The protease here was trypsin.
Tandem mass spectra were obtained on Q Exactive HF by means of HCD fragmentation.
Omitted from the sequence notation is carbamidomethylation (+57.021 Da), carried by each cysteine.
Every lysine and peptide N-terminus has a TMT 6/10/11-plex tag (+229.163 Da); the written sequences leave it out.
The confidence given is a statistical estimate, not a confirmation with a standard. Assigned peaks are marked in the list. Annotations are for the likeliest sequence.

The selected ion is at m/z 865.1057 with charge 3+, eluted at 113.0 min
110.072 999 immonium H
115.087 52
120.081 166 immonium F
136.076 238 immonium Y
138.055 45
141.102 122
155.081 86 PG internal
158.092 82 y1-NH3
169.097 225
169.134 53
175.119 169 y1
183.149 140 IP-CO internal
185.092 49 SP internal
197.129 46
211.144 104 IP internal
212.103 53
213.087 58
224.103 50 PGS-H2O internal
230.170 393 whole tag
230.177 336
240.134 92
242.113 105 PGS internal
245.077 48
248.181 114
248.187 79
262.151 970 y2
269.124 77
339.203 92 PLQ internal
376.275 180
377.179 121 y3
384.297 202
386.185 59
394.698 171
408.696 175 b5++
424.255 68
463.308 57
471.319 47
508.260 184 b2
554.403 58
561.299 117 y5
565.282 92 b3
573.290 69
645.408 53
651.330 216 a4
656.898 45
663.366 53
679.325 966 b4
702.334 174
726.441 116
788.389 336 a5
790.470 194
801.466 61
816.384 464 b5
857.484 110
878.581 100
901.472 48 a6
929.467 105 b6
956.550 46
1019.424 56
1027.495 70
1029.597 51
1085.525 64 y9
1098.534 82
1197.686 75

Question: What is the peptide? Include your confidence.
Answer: YDGNHIPGSPLQFYVDAIN[Deamidated]SR
Estimated probability: 99%
Lower-ranked matches: none

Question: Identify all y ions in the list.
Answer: y1, y2, y3, y5 and y9.

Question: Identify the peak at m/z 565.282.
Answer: Assignment for m/z 565.282: b3, i.e. the first 3 residues (YDG), charge 1+.